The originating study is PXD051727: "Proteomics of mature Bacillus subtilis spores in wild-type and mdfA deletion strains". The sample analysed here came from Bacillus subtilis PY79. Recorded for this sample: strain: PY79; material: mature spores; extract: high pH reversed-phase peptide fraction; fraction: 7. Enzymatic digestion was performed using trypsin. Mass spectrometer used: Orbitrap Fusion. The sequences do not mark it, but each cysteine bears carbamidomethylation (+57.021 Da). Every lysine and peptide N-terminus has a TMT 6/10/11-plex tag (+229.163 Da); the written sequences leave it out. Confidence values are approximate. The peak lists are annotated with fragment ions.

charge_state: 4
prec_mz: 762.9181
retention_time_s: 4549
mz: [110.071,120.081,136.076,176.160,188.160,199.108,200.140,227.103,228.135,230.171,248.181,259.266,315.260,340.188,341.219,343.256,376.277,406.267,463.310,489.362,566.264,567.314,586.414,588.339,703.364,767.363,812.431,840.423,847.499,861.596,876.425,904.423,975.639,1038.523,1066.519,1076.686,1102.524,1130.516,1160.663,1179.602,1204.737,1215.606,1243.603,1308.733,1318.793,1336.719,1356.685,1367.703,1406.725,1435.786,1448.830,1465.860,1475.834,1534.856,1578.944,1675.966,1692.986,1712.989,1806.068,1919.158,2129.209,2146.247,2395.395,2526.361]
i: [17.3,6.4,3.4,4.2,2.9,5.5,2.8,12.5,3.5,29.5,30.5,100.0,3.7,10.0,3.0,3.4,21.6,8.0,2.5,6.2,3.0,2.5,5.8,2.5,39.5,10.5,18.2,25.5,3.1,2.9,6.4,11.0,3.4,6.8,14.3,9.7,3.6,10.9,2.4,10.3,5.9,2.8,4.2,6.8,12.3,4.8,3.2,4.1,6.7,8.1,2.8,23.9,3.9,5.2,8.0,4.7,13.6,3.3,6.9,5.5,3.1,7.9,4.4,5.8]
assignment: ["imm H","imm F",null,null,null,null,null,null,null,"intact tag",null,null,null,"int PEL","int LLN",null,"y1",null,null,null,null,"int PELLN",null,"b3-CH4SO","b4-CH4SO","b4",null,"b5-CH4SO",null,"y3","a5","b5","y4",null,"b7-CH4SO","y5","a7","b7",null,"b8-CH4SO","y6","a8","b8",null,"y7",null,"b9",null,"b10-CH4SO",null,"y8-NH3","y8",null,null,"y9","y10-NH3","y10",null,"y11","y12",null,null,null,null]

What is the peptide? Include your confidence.
M[Oxidation]FQDHPELLNIFNQTNQKK (0.99)